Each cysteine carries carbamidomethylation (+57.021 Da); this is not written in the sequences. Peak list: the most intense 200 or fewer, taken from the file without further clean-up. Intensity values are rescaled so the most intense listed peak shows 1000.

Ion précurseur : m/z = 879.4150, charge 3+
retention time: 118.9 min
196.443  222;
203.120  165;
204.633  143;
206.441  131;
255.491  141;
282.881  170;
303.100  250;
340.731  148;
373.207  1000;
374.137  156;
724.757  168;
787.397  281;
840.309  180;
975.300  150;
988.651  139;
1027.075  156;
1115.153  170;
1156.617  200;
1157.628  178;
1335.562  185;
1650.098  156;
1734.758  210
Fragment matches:
303.10: b2
373.21: y3
374.14: b3
787.40: y6
1335.56: b11
Peptide: [Acetyl]-MEAQANFSREEINSTVWEVPEK (prob. 0.60)

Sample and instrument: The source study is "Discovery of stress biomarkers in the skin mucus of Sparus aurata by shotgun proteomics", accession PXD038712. The specimen is from Sparus aurata. Conditions of this sample: material: skin mucus; treatment: hypoxia. Cleavage enzyme: trypsin. Instrument used: Q Exactive.